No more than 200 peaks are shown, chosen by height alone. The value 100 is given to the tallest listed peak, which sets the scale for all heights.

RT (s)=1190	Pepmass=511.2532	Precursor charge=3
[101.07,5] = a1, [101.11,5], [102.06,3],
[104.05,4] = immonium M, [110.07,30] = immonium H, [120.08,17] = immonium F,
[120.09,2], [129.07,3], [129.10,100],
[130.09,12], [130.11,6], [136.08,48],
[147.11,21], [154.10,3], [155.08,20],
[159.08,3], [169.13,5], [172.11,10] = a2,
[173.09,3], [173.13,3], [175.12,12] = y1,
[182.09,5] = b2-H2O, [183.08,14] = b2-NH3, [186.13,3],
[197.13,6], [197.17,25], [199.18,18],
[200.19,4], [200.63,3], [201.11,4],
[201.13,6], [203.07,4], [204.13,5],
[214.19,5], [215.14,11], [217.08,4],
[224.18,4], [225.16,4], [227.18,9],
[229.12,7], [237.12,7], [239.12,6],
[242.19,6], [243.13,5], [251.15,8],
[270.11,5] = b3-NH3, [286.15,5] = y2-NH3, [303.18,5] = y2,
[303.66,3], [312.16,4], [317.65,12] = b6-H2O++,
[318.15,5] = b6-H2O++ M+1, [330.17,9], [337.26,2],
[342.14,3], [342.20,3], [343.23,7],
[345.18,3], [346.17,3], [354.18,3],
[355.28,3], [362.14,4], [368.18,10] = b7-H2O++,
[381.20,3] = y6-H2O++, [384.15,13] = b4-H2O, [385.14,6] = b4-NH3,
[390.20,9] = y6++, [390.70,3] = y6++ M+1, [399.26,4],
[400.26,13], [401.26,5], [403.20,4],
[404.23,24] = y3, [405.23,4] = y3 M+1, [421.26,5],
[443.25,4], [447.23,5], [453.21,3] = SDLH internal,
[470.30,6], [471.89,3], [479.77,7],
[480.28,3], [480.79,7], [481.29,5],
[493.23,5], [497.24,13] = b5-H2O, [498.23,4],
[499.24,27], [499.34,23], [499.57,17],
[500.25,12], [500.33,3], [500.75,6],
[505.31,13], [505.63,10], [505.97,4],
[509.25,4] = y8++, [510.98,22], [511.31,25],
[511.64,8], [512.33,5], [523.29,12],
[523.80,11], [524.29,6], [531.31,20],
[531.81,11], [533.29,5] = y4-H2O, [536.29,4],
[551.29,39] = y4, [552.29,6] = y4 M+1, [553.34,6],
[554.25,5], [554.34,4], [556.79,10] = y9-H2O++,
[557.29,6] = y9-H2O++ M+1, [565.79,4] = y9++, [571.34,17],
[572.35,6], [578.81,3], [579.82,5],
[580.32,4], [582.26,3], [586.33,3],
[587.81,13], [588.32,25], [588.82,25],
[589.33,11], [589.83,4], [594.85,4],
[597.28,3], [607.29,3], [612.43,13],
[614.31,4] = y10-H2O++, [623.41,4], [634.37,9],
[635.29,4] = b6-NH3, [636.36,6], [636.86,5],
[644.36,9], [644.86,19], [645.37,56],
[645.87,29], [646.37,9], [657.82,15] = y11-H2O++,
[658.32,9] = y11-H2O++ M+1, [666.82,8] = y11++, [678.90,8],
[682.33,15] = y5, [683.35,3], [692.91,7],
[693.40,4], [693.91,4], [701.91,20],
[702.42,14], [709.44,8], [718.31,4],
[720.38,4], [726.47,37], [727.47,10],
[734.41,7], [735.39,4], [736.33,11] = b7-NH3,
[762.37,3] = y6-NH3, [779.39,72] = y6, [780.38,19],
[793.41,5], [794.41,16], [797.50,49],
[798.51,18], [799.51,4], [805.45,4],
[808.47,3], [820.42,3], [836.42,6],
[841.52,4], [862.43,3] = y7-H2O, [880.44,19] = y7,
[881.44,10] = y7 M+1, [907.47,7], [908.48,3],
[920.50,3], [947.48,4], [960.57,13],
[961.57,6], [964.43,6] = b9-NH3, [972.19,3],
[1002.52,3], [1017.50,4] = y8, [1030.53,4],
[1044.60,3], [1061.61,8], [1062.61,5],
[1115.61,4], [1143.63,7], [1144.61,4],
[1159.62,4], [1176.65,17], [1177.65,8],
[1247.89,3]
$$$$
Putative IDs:
#1 QASDLHTPMFTQR | 99%
PTMs: none; Elemental formula: C65H102N20O21S; Theoretical neutral mass: 1530.7249 Da; Precursor mass error: +8.4 ppm; Share of listed intensity explained: 25%; Bonds covered: 10 of 12; Species: Nitratidesulfovibrio vulgaris; Precursor neutral mass: 1530.738 Da
Another precursor seems to contribute: KILDTYANIRPVK (3+, m/z 510.98): 147.11: y1, 242.19: b2, 343.23: y3, 470.30: b4, 499.34: y4, 571.34: b5, 726.47: y6, 734.41: b6, 797.50: y7, 805.45: b7, 1061.61: y9

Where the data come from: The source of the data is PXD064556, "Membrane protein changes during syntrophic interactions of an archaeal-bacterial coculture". Species listed for the study: Nitratidesulfovibrio vulgaris str. Hildenborough and Methanococcus maripaludis S2. Enzymatic digestion was performed using trypsin. Fragment spectra were generated by HCD and measured on Orbitrap Exploris 480.